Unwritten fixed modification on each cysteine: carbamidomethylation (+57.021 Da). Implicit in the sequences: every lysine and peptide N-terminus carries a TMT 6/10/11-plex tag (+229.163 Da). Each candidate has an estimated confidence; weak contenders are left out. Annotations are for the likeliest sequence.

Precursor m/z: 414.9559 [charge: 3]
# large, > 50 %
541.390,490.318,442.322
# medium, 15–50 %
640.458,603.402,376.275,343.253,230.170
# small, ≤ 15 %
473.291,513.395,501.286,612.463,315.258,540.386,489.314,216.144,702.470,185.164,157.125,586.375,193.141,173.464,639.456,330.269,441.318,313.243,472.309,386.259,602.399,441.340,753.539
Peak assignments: 376.275 y1 +K | 490.318 y2 +N | 603.402 y3 +I | 702.470 y4 +V | 343.253 b1 +L | 442.322 b2 +V | 541.390 b3 +V | 640.458 b4 +V | 753.539 b5 +I | 472.309 y2-H2O | 473.291 y2-NH3 | 586.375 y3-NH3 | 315.258 a1 | 513.395 a3 | 612.463 a4 | 230.170 whole tag
Peptide: LVVVINK
Certainty: confident, 99%
Chemical formula: C53[13C]8H109N11[15N]2O13 | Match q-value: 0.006 | Protein's organism: Chaetomium thermophilum | Stretches of unproven order: none

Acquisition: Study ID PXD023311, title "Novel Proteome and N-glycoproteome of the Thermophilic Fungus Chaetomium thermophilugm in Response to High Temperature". Taxonomy: Thermochaetoides thermophila. Sample conditions: strain: CGMCC 3.17990; material: mycelium; medium: CCM medium; time: 3 days growth; temperature: 30, 50 and 55 °C mixed in one TMT set; fraction: 15. Digestion enzyme: trypsin. Setup: Q Exactive Plus, HCD.